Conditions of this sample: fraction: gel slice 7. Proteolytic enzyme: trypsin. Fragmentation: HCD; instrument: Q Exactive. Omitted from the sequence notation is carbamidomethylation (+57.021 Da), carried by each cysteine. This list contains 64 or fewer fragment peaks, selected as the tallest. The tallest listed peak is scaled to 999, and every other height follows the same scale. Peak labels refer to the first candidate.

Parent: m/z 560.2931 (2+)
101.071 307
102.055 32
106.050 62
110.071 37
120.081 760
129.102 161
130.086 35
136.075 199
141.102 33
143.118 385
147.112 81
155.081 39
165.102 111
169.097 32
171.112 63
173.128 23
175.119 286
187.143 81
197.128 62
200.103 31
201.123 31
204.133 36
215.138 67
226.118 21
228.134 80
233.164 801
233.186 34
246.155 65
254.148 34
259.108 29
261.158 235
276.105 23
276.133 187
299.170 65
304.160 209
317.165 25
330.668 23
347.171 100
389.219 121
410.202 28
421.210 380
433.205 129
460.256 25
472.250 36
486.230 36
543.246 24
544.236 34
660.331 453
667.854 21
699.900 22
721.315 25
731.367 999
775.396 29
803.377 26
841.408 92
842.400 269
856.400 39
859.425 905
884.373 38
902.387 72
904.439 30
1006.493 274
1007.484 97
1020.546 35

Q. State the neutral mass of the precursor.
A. 1118.572 Da, i.e. (m/z − 1.00728) × 2.

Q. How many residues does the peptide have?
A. Peptide length = 9 residues.

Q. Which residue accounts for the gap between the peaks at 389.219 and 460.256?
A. Spacing 71.037 -> alanine (A), residue mass 71.037.

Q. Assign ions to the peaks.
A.
m/z 175.119: y1 +R
m/z 304.160: y2 +E
m/z 433.205: y3 +E
m/z 660.331: y5 +VQ
m/z 330.668: y5²⁺
m/z 731.367: y6 +A
m/z 859.425: y7 +Q
m/z 1006.493: y8 +F
m/z 261.158: b2 +IF
m/z 389.219: b3 +Q
m/z 460.256: b4 +A
m/z 543.246: y4-H2O
m/z 544.236: y4-NH3
m/z 841.408: y7-H2O
m/z 842.400: y7-NH3
m/z 421.210: y7-H2O²⁺
m/z 233.164: a2
m/z 143.118: int. AV-CO
m/z 171.112: int. AV
m/z 200.103: int. QA
m/z 228.134: int. VQ
m/z 276.133: int. FQ
m/z 299.170: int. QAV
m/z 347.171: int. FQA
m/z 101.071: imm. Q
m/z 102.055: imm. E
m/z 120.081: imm. F

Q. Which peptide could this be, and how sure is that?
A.
  IFQAVQEER - 0.99

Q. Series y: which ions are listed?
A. y1, y2, y3, y5, y6, y7 and y8.

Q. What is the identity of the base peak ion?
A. m/z 731.367 is labelled y6, which refers to the last 6 residues (AVQEER), charge 1+.